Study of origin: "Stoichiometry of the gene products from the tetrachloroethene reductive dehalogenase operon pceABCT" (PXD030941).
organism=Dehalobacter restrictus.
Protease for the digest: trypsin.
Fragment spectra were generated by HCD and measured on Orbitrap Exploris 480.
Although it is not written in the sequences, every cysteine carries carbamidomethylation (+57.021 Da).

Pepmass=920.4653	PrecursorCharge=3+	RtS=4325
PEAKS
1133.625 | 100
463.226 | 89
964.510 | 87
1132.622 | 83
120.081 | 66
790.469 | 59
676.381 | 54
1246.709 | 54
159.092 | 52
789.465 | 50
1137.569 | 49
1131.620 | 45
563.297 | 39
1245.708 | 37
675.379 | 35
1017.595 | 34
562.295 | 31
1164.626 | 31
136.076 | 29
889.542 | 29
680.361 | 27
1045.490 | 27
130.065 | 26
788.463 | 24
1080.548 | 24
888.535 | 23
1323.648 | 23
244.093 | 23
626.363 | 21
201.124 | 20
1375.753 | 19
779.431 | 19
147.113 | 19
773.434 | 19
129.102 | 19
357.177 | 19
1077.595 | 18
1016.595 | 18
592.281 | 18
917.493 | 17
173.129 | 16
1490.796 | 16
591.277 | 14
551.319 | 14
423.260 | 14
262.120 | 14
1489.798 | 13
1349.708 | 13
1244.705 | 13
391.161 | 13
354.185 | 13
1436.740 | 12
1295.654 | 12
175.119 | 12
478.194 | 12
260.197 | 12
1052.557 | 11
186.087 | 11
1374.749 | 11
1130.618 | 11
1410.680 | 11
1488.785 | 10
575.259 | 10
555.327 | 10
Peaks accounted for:
- y_1, 147.113
- y_2, 260.197
- y_3, 423.260
- y_4, 551.319
- y_5, 680.361
- y_6, 779.431
- y_8, 964.510
- y_9, 1077.595
- y_10, 1164.626
- y_12, 1349.708
- y_13, 1436.740
- b_5, 555.327
- b_6, 626.363
- b_7, 773.434
- b_9, 917.493
- b_10, 1080.548
- b_11, 1137.569
- b_12, 1323.648
- b_13, 1410.680
- y_1-H2O, 129.102
- a_10, 1052.557
- a_12, 1295.654
- int(QVE), 357.177
- Imm-F, 120.081
- Imm-Y, 136.076
- Imm-W, 159.092
Candidates, best first:
1. DRIGLAFGSYGWSGQSIGQVEQYLK, very strong, 99%
PTMs: none | Formula: C125H187N33O38 | Precursor error: +0.9 ppm | From protein: MBL fold metallo-hydrolase (GQ588_04805, A0A857DI53) | Location: 333-357 | Taxon: Dehalobacter restrictus | Neutral mass: 2758.374 Da